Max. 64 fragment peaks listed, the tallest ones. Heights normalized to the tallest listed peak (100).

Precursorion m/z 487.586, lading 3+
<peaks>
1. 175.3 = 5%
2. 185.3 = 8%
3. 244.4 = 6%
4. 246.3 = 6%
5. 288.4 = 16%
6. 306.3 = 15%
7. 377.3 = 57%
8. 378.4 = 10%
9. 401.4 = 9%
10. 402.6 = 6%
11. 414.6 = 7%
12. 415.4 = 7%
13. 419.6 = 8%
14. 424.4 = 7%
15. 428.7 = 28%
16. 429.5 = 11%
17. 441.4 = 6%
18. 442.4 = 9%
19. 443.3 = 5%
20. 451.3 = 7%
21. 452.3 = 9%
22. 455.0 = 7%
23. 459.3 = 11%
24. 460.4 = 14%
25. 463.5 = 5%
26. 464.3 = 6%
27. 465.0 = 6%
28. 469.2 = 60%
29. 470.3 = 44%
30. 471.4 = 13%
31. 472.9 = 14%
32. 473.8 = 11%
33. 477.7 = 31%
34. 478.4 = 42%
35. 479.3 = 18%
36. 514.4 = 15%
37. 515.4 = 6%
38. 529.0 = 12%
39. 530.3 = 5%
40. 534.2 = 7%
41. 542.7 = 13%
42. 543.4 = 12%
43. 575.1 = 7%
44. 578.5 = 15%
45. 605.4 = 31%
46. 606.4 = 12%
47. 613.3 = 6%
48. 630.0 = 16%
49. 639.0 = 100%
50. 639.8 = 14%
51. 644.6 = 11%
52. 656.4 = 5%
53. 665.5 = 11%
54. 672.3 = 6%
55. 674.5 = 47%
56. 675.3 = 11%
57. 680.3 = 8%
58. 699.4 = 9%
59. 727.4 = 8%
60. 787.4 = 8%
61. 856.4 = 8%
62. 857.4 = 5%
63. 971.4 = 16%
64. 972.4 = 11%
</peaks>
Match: LADKLDAEDLAMR
Confidence: 99%
Monoisotopic mass: 1459.7341 Da
Intensity explained: 43%
Bond coverage: 9 of 12
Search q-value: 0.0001
Protein match: Cilia- and flagella-associated protein 53 (CFAP53, A8IRJ7)
Protein positions: 76-88
Neutral mass: 1459.736 Da
Residues whose order the peaks leave open: D3-D6
Labelled peaks: y1 (175.3), y2 (306.3), y3 (377.3), y5 (605.4), y11 2+ (639.0), y12 2+ (674.5), b2 (185.3), b6 (656.4), b7 (727.4), b8 (856.4), b9 (971.4), b10 2+ (542.7), b11 2+ (578.5), y12-H2O 2+ (665.5), b9-H2O 2+ or b9-NH3 2+ (477.7), y3 isotope (378.4), y5 isotope (606.4), b8 isotope (857.4), b9 isotope (972.4)

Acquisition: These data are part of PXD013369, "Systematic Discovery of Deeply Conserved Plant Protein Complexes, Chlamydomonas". Species sampled: Chlamydomonas reinhardtii. The sample: run type: fraction series; material: whole cells; fraction: 50. The proteins had been digested by trypsin. The spectra were recorded with CID fragmentation. MS2 resolution: low (0.5 m/z tolerance).